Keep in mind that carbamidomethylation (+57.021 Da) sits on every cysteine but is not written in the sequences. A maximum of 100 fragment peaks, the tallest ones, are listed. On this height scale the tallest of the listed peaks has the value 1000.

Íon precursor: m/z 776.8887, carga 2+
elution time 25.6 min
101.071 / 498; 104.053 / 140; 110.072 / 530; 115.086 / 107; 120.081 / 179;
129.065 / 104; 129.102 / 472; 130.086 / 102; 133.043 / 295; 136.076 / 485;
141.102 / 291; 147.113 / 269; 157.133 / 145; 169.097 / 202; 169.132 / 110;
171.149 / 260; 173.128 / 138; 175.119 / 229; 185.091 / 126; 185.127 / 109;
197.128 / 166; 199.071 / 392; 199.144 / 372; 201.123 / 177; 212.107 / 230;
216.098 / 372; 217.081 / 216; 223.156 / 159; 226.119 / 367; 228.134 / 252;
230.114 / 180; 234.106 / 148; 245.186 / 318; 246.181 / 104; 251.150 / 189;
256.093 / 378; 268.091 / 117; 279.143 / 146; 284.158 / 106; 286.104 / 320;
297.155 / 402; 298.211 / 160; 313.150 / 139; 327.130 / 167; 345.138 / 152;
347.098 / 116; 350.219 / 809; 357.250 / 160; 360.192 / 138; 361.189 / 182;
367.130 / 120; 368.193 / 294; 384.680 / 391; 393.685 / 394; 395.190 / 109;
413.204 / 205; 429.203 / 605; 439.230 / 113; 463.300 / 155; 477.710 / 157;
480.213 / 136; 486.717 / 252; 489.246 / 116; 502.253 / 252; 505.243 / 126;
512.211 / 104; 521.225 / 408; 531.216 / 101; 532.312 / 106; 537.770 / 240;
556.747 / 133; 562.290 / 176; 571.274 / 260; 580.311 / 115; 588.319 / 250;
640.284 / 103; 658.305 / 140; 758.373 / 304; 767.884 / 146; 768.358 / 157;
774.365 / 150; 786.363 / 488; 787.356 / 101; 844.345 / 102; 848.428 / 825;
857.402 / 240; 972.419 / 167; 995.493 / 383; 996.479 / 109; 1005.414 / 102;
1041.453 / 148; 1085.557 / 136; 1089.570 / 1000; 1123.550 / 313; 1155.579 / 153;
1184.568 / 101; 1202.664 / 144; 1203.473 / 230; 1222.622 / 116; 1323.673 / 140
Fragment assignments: 175.12: y1 +R, 361.19: y3 +GE, 489.25: y4 +Q, 848.43: y7 +PVY, 995.49: y8 +F, 1123.55: y9 +Q, 562.29: y9^2+, 1222.62: y10 +V, 1323.67: y11 +T, 230.11: b2 +QT, 212.11: b2-H2O, 313.15: b3-H2O, 413.20: b4-NH3, 101.07: a1, 767.88: p-H2O^2+, 120.08: Imm-F, 136.08: Imm-Y
Proposed sequence: QTTVQFPVYQGER (0.99)
Calculated mass: 1551.7682 Da | Precursor mass error: -3.4 ppm | Matched intensity: 20% | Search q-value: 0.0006 | Cleavage: one end was not made by the enzyme

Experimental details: Sample: Saccharomyces cerevisiae. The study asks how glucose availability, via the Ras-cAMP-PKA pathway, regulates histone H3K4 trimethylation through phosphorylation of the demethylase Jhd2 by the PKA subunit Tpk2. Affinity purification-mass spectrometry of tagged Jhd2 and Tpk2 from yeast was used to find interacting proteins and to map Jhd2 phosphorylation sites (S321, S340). The proteins had been digested by trypsin. Mass spectrometer: Q Exactive HF. Fragmentation method: HCD.